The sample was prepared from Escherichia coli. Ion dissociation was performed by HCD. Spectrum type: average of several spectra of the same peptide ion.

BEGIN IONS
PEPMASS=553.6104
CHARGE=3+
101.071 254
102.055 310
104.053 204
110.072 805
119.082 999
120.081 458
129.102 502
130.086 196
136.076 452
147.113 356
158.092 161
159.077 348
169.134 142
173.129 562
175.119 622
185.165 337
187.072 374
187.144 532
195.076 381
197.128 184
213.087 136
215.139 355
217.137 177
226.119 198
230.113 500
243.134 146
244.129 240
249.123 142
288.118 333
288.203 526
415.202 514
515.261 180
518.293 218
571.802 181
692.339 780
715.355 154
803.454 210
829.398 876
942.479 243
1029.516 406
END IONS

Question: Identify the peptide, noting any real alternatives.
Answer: TQTGELSIHC[Propionamide]TELR (confident, 99%)

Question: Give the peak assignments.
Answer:
imm. Q 101.071
imm. E 102.055
imm. H 110.072
y1-NH3 158.092
int. TG 159.077
y1 175.119
int. GE 187.072
b2-NH3 213.087
int. EL-CO 215.139
b2 230.113
int. EL 243.134
int. TGE 288.118
y2 288.203
y6(2+) 415.202
y8(2+) 515.261
y4 518.293
y9(2+) 571.802
y5 692.339
y12(2+) 715.355
y6 829.398
y7 942.479
y8 1029.516